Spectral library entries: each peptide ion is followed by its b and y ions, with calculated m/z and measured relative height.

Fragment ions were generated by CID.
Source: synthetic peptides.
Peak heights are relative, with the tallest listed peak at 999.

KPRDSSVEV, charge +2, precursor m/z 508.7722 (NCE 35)
226.155 9 b2
247.129 30 y2
249.145 1 b4²⁺
292.661 1 b5²⁺
336.177 6 b6²⁺
346.197 7 y3
382.256 11 b3
385.711 105 b7²⁺
396.198 1 y7²⁺
433.229 4 y4
444.725 6 y8²⁺
450.233 999 b8²⁺
497.283 56 b4
520.261 6 y5
584.315 8 b5
635.288 3 y6
671.347 16 b6
770.416 208 b7
791.389 16 y7
888.442 79 y8
899.458 43 b8

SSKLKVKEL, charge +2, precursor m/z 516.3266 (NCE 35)
175.071 22 b2
261.145 47 y2
303.166 104 b3
322.211 2 b6²⁺
386.258 237 b7²⁺
389.239 238 y3
416.250 355 b4
429.295 660 y7²⁺
450.779 999 b8²⁺
472.811 217 y8²⁺
488.308 208 y4
544.345 115 b5
616.403 461 y5
643.414 308 b6
729.487 567 y6
771.509 319 b7
857.582 80 y7
900.551 43 b8
944.614 4 y8

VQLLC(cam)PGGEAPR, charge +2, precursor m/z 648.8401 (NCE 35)
228.134 74 b2
272.172 31 y2
341.218 117 b3
342.177 16 y7²⁺
343.209 38 y3
422.193 11 y8²⁺
454.302 76 b4
472.251 12 y4
478.735 6 y9²⁺
529.273 37 y5
535.277 69 y10²⁺
586.294 67 y6
599.306 18 y11²⁺
614.333 359 b5
683.347 999 y7
711.386 4 b6
768.407 24 b7
825.429 10 b8
843.378 329 y8
954.471 37 b9
956.462 137 y9
1025.508 45 b10
1069.546 169 y10
1122.561 3 b11
1197.604 1 y11

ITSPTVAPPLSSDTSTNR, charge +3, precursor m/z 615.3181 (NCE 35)
175.119 10 y1
195.608 4 y3²⁺
215.139 30 b2
239.124 13 y4²⁺
289.162 29 y2
302.171 11 b3
347.162 8 y6²⁺
390.210 140 y3
390.678 140 y7²⁺
399.224 12 b4
434.194 131 y8²⁺
477.242 308 y4
490.736 18 y9²⁺
500.271 87 b5
539.262 127 y10²⁺
578.289 396 y5
587.789 999 y11²⁺
599.340 625 b6
670.377 255 b7
693.316 164 y6
723.365 62 y14²⁺
767.430 22 b8
771.892 31 y15²⁺
780.348 133 y7
815.408 54 y16²⁺
865.931 14 y17²⁺
867.380 164 y8
977.567 62 b10
980.464 19 y9
1064.599 31 b11
1077.517 138 y10
1151.631 3 b12

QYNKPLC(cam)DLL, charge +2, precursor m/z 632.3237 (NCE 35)
245.186 64 y2
292.129 84 b2
316.164 1 b5²⁺
360.213 43 y3
406.172 85 b3
452.721 27 b7²⁺
510.234 285 b8²⁺
520.244 170 y4
534.267 70 b4
566.776 999 b9²⁺
568.294 47 y9²⁺
730.380 394 y6
744.404 94 b6
858.475 143 y7
904.435 92 b7
972.518 160 y8
1019.461 95 b8
1132.546 19 b9
1135.582 9 y9

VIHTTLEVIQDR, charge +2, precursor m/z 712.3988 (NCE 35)
213.160 2 b2
290.146 33 y2
333.203 10 b6²⁺
350.219 162 b3
380.203 18 y6²⁺
418.204 96 y3
447.258 5 b8²⁺
451.266 105 b4
487.269 4 y8²⁺
531.289 164 y4
537.793 18 y9²⁺
552.314 82 b5
567.830 8 b10²⁺
606.323 999 y10²⁺
625.343 2 b11²⁺
630.357 154 y5
662.865 107 y11²⁺
665.398 111 b6
759.400 310 y6
794.441 76 b7
872.484 260 y7
893.509 186 b8
973.531 289 y8
1006.593 115 b9
1074.579 410 y9
1134.652 53 b10
1211.638 74 y10
1249.679 48 b11

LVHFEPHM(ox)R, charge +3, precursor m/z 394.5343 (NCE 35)
175.119 4 y1
175.613 1 b3²⁺
213.160 76 b2
230.110 19 y3²⁺
249.147 9 b4²⁺
278.637 837 y4²⁺
313.668 5 b5²⁺
322.154 28 y2
343.158 3 y5²⁺
350.219 80 b3
416.692 165 y6²⁺
430.724 19 b7²⁺
459.213 25 y3
485.222 999 y7²⁺
497.287 8 b4
504.242 1 b8²⁺
534.756 51 y8²⁺
556.266 53 y4
626.330 258 b5
685.309 21 y5
723.382 2 b6
832.377 16 y6

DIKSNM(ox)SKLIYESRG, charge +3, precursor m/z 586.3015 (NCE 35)
179.110 4 b3²⁺
229.118 66 b2
232.140 10 y2
306.143 26 y5²⁺
319.172 250 y3
353.165 23 b6²⁺
357.213 40 b3
362.685 25 y6²⁺
419.227 48 y7²⁺
444.245 43 b4
448.215 187 y4
460.729 71 b8²⁺
483.274 188 y8²⁺
517.271 201 b9²⁺
526.790 138 y9²⁺
558.288 346 b5
600.308 38 y10²⁺
611.278 826 y5
655.345 48 b11²⁺
657.330 110 y11²⁺
700.846 999 y12²⁺
705.324 67 b6
719.866 91 b12²⁺
724.362 519 y6
764.893 785 y13²⁺
792.356 74 b7
821.435 17 y14²⁺
837.446 293 y7
841.433 30 b14²⁺
920.451 83 b8
965.541 17 y8
1033.535 8 b9
1052.573 7 y9
1146.619 7 b10

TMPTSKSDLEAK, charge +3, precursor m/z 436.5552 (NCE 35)
147.113 3 y1
174.100 1 y3²⁺
218.150 12 y2
230.642 1 y4²⁺
233.095 141 b2
288.155 2 y5²⁺
330.148 3 b3
331.671 7 y6²⁺
347.193 3 y3
367.181 3 b7²⁺
395.719 4 y7²⁺
424.695 52 b8²⁺
460.277 5 y4
481.237 12 b9²⁺
489.759 7 y9²⁺
518.228 3 b5
538.285 999 y10²⁺
545.758 13 b10²⁺
575.304 6 y5
581.276 15 b11²⁺
603.805 7 y11²⁺
646.323 23 b6
662.336 5 y6
733.355 1 b7
790.430 1 y7
848.382 1 b8
877.463 1 y8
961.466 1 b9

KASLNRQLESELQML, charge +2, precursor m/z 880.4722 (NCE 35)
263.142 7 y2
287.171 1 b3
391.201 21 y3
400.255 12 b4
456.275 11 b8²⁺
504.285 30 y4
514.298 7 b5
520.796 17 b9²⁺
564.312 25 b10²⁺
628.833 73 b11²⁺
633.328 16 y5
670.399 62 b6
685.375 136 b12²⁺
720.360 47 y6
737.390 16 y12²⁺
749.405 649 b13²⁺
798.458 83 b7
814.925 999 b14²⁺
816.425 143 y14²⁺
849.402 49 y7
911.542 113 b8
962.486 13 y8
1040.585 209 b9
1090.545 8 y9
1127.617 46 b10
1246.646 21 y10
1256.659 131 b11
1360.689 24 y11
1369.743 153 b12
1473.773 5 y12
1497.802 18 b13
1560.805 17 y13
1628.842 2 b14
1631.842 27 y14

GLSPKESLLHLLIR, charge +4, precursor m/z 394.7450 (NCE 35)
171.113 55 b2
175.119 1 y1
201.147 1 y3²⁺
242.150 2 b5²⁺
255.510 1 y6³⁺
257.689 16 y4²⁺
258.145 16 b3
288.203 7 y2
293.204 4 y7³⁺
306.671 2 b6²⁺
322.215 9 y8³⁺
326.219 4 y5²⁺
350.187 3 b7²⁺
354.870 1 b10³⁺
355.198 2 b4
365.229 3 y9³⁺
382.761 1 y6²⁺
401.287 7 y3
406.729 2 b8²⁺
407.927 5 y10³⁺
430.259 1 b12³⁺
439.303 9 y7²⁺
440.278 134 y11³⁺
463.271 129 b9²⁺
469.289 999 y12³⁺
482.819 26 y8²⁺
483.293 18 b5
514.371 8 y4
531.801 1 b10²⁺
547.340 6 y9²⁺
588.343 1 b11²⁺
611.388 1 y10²⁺
612.335 1 b6
651.430 1 y5
659.914 2 y11²⁺
699.367 1 b7
701.427 1 b13²⁺
703.430 1 y12²⁺
759.972 1 y13²⁺
764.514 1 y6
812.451 1 b8
925.535 1 b9